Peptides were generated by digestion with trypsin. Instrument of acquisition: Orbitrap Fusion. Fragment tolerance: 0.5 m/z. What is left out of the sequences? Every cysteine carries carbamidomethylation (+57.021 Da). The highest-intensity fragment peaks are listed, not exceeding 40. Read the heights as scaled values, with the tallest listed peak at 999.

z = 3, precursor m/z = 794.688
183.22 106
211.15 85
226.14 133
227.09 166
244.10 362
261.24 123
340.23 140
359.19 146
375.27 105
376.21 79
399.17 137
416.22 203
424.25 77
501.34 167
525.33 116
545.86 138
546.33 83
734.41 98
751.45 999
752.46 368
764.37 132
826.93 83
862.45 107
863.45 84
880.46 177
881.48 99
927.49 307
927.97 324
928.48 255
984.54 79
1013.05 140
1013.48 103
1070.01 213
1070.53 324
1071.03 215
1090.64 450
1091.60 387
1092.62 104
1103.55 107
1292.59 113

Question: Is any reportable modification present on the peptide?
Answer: No.

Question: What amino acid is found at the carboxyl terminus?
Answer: The residue is lysine (K).

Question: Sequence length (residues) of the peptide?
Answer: 21 residues in total.

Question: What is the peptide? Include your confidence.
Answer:
#1 DQDGISDGKDTCPLEPETYNK: 0.99

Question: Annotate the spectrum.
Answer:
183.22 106 ?
211.15 85 ?
226.14 133 b2-H2O
227.09 166 b2-NH3
244.10 362 b2
261.24 123 y2
340.23 140 ?
359.19 146 b3
375.27 105 ?
376.21 79 ?
399.17 137 b4-NH3
416.22 203 b4
424.25 77 y3
501.34 167 a5
525.33 116 y4
545.86 138 y9^2+
546.33 83 ?
734.41 98 ?
751.45 999 y6
752.46 368 y6 isotope
764.37 132 ?
826.93 83 ?
862.45 107 y7-H2O
863.45 84 ?
880.46 177 y7
881.48 99 y7 isotope
927.49 307 y16^2+
927.97 324 ?
928.48 255 ?
984.54 79 ?
1013.05 140 ?
1013.48 103 b10-H2O
1070.01 213 y19^2+
1070.53 324 ?
1071.03 215 ?
1090.64 450 y9
1091.60 387 y9 isotope
1092.62 104 ?
1103.55 107 ?
1292.59 113 b12